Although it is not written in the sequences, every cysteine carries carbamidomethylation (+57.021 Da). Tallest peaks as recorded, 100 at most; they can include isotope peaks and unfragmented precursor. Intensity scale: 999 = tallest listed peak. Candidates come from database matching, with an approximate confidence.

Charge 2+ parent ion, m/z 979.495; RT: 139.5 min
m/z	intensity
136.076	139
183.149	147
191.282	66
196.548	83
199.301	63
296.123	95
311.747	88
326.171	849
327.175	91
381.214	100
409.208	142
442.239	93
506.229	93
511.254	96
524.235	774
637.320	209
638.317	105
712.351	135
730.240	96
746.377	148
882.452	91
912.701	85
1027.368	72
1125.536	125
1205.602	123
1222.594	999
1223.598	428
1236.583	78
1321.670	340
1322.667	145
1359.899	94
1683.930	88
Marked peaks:
y6 712.351
y8 +AV 882.452
y10 +NE 1125.536
y11 +P 1222.594
y12 +V 1321.670
b3 +(-17.03)-QSP 296.123
b4 +I 409.208
b5 +D 524.235
b6 +I 637.320
b5-H2O 506.229
a4 381.214
int(PID) 326.171
int(PNEAV) 511.254
imm Y 136.076
int(PID) M+1 327.175
b6 M+1 638.317
y11 M+1 1223.598
y12 M+1 1322.667
Best hit: (-17.03)-QSPIDIVPNEAVYDSSLK - probable, 90%
PTMs: cyclisation to pyroglutamate on the N-terminus | Matched intensity: 79% | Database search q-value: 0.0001 | Source protein: Carbonic anhydrase (cahz, A0A671VMP8) | Species: Sparus aurata | Order taken from the database: Q1-P3, N9-E10, A11-V12, Y13-K18

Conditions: The sample was prepared from Sparus aurata. Experimental condition: material: liver; trial: hypoxia; time: 48 h. The sample was digested using trypsin. Acquisition instrument: Q Exactive.